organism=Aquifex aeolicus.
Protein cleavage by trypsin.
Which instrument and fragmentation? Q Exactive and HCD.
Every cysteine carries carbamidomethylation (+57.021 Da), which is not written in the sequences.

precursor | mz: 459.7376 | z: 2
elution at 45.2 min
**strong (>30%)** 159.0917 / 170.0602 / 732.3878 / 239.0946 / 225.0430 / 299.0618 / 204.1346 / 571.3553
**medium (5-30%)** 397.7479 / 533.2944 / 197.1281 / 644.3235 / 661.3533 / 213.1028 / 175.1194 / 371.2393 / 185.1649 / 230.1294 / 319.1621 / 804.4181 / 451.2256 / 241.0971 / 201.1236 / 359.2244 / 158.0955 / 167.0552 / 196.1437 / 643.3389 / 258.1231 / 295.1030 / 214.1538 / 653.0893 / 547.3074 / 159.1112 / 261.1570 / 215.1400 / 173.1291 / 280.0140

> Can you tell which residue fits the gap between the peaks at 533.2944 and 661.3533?
Difference 128.0589, in line with glutamine (Q) (residue mass 128.0586).

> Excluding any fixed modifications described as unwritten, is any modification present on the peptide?
No modifications to list.

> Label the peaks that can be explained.
| m/z | ion |
|---|---|
| 204.1346 | y2 +GK |
| 319.1621 | y3 +D |
| 533.2944 | y5 +TL |
| 661.3533 | y6 +Q |
| 732.3878 | y7 +A |
| 258.1231 | b2 +WA |
| 643.3389 | y6-H2O |
| 644.3235 | y6-NH3 |
| 230.1294 | a2 |
| 451.2256 | p-NH3^2+ |
| 159.0917 | immonium W |

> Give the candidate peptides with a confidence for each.
* WAQTLDGK, 99%

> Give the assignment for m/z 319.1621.
The m/z 319.1621 peak is y3, meaning the last 3 residues (DGK), charge 1+.

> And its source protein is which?
Riboflavin biosynthesis protein RibD (ribD, O66534), residues 156 to 163.